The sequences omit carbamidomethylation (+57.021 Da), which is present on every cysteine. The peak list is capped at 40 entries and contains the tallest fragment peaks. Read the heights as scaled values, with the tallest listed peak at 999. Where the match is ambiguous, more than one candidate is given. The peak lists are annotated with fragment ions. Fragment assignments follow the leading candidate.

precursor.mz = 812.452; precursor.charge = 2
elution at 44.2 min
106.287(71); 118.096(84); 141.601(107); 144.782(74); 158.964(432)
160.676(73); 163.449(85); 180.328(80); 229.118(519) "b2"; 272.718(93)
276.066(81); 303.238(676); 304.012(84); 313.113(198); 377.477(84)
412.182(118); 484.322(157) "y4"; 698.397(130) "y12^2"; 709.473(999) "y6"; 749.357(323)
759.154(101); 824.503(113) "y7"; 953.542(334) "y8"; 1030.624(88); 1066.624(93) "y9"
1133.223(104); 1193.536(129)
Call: VELDTIEDPKPLVR (confidence 90%)
Molecular formula: C72H122N18O24
Theoretical neutral mass: 1622.8879 Da
Share of listed intensity explained: 43%
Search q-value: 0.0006
Source protein: Putative protease slr0021 (slr0021, Q55682)
Location: 224-237
Species: Synechocystis sp.
Precursor neutral mass: 1622.889 Da
Residues the ladder does not order: V1-E2, L3-T5, P9-K10, P11-R14

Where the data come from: The sample is from Synechocystis sp. PCC 6803. Conditions of this sample: strain: FLAG-ChlG/ΔchlG/ΔhliC; genotype: FLAG-tagged ChlG, chlG deletion, hliC knockout; material: thylakoid membranes; treatment: high light (300 µmol photons m-2 s-1); time: 2 h high light; medium: BG11; extract: anti-FLAG pulldown of FLAG-ChlG complexes. Enzyme used for proteolysis: trypsin. The instrument in this experiment was Q Exactive HF.